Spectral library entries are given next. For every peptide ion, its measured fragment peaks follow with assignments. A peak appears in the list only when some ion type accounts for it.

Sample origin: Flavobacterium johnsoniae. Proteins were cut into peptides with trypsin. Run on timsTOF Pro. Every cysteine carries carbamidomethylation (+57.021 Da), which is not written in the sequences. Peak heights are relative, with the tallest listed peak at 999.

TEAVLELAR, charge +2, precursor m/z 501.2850
231.099 [85] [b2]
302.134 [174] [b3]
342.210 [14] [y3-NH3]
359.238 [59] [y3]
373.209 [33] [a4]
401.203 [26] [b4]
441.756 [10] [y8-H2O++]
488.284 [251] [y4]
492.283 [19] [p-H2O++]
514.287 [20] [b5]
583.355 [18] [y5-H2O]
584.345 [10] [y5-NH3]
601.366 [762] [y5]
700.436 [435] [y6]
754.453 [15] [y7-NH3]
771.473 [999] [y7]
882.510 [29] [y8-H2O]
900.512 [89] [y8]
Confidence in the match: confident

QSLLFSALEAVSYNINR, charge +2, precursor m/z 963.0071
216.095 [372] [b2]
329.179 [123] [b3]
442.257 [186] [b4]
571.330 [82] [b5-H2O]
589.326 [266] [b5]
679.349 [563] [y5]
730.379 [462] [b7-NH3]
749.356 [378] [y6-NH3]
766.377 [742] [y6]
860.481 [635] [b8]
865.448 [687] [y7]
936.500 [216] [y8]
954.002 [302] [p-H2O++]
954.505 [999] [p-NH3++]
989.535 [400] [b9]
1178.606 [255] [y10]
Confidence in the match: confident